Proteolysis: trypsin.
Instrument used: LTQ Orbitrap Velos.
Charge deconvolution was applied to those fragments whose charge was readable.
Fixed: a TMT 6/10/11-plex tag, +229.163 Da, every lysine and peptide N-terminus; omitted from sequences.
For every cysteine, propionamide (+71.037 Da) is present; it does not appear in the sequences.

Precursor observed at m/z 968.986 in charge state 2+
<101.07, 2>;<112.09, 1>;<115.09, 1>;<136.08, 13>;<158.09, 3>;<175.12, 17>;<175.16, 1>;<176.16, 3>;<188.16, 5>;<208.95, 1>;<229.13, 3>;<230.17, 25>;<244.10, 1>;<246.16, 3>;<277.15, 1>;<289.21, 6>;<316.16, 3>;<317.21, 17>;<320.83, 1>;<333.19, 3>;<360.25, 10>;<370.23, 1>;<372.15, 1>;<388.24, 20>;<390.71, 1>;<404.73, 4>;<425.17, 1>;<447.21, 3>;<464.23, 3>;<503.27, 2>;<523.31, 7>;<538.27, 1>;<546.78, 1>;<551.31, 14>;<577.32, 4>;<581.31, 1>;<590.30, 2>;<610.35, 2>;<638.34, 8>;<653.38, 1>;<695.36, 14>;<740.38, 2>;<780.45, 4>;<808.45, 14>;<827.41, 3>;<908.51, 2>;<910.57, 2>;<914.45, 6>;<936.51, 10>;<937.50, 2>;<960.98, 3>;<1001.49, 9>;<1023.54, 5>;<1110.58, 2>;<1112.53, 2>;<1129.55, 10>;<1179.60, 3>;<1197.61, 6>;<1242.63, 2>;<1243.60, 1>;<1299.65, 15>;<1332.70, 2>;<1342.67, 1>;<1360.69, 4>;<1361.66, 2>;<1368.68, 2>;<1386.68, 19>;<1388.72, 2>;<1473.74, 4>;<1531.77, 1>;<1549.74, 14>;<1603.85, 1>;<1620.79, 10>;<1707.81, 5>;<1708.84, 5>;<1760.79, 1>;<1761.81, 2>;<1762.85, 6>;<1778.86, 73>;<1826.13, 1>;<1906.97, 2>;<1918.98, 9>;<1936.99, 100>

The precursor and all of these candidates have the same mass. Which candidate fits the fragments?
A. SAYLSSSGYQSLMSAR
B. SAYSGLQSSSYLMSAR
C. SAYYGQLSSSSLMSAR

Option: B; peptide: SAYSGLQSSSYLMSAR.

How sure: very high, 99%
Annotation:
mz,ion
1936.99,precursor
230.17,tag ion
388.24,b2
1386.68,y13
317.21,b1
175.12,y1
1299.65,y12
695.36,b5
1549.74,y14
808.45,b6
551.31,b3
136.08,immonium Y
936.51,b7
360.25,a2
1620.79,y15
1129.55,y10
1001.49,y9
638.34,b4
523.31,a3
1197.61,b10
914.45,y8
289.21,a1
1023.54,b8
780.45,a6
1360.69,b11
577.32,y5
316.16,y3-NH3
158.09,y1-NH3
229.13,y2-NH3
1179.60,b10-H2O
333.19,y3
246.16,y2
464.23,y4
447.21,y4-NH3
1242.63,y11
101.07,immonium Q
610.35,a4
908.51,a7
740.38,y6
1110.58,b9
1112.53,y10-NH3
1368.68,y13-H2O
1342.67,b11-H2O
112.09,immonium R-NH3
370.23,b2-H2O
425.17,int(SSSY)